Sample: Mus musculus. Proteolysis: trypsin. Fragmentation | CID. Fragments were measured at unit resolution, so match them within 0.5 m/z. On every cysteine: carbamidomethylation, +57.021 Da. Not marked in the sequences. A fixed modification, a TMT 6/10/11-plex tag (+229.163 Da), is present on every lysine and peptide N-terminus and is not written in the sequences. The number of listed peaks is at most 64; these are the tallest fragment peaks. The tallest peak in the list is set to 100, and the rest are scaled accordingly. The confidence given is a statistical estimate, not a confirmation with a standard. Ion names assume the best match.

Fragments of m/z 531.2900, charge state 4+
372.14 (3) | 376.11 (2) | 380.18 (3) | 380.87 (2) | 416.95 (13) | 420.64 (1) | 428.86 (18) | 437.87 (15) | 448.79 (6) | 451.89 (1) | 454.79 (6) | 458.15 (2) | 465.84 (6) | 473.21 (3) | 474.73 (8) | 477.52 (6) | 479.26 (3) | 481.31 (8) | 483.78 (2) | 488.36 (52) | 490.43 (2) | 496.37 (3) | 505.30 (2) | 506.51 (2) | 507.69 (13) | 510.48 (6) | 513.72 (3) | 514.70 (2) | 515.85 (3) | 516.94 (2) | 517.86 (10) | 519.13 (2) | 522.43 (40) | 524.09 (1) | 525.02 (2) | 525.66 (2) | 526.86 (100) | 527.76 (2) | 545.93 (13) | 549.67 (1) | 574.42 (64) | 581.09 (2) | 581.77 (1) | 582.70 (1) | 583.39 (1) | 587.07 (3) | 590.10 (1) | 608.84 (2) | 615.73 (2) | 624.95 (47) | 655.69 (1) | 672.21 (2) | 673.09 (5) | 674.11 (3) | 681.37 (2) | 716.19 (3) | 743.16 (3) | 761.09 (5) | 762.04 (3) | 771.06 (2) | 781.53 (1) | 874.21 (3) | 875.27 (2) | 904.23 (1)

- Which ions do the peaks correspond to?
  y1 = 376.11; y9^3 = 416.95; y5^2 or b6^2 = 437.87; y6^2 = 481.31; b7^2 = 488.36; b8-18^2 = 507.69; precursor-18^4 = 526.86; y7^2 = 545.93; y8^2 = 574.42; b3 = 587.07; y9^2 or b10^2 = 624.95; y10^2 = 681.37; b5-18 = 743.16; b5 = 761.09; b5 13C = 762.04

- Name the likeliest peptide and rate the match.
  IDESSLTGESDQVRK (0.99)